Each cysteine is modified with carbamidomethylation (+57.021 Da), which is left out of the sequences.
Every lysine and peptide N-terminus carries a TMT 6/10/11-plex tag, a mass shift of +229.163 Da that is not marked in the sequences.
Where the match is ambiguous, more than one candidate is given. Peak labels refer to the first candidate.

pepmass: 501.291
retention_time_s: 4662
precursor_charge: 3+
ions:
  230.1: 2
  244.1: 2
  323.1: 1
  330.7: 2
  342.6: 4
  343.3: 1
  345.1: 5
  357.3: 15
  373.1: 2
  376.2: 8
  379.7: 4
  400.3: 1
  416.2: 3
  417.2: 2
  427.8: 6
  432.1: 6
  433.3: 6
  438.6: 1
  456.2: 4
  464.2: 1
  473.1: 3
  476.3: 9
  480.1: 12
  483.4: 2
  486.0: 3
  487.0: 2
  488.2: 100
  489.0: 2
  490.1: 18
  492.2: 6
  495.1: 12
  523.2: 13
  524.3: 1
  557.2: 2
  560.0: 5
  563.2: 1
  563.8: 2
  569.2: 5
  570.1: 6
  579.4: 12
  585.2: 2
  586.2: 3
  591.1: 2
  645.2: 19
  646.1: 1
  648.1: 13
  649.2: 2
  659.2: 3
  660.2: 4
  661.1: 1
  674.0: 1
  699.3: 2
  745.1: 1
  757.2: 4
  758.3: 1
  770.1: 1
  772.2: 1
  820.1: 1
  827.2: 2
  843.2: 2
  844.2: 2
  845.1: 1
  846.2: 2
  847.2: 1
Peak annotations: b1+ at 345.1, y1+ at 376.2, y5++ at 427.8, y6++ at 456.2, b7++ at 490.1, b2+ at 492.2, precursor-H2O+++ at 495.1, y2+ at 523.2, y2+ iso1 at 524.3, b8++ at 563.8, y8++ at 579.4, b4+ at 648.1, b4+ iso1 at 649.2, y3+ at 660.2, y3+ iso1 at 661.1
Sequence: N(deam)FVGPPHFK
ID confidence: 99%
Mods: deamidation on N1
Elemental formula: C67[13C]8H110N14[15N]2O16
Share of listed intensity explained: 29%
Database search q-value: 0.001
Protein: Cytoplasmic FMR1-interacting protein 2 (Cyfip2, Q5SQX6)
Residues: 906-914
Stretches of unproven order: none

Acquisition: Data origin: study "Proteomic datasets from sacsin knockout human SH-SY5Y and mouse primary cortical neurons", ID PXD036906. Organism of origin: Mus musculus. Digestion: trypsin. Note that fragmentation was by CID. MS2 resolution: low (0.5 m/z tolerance).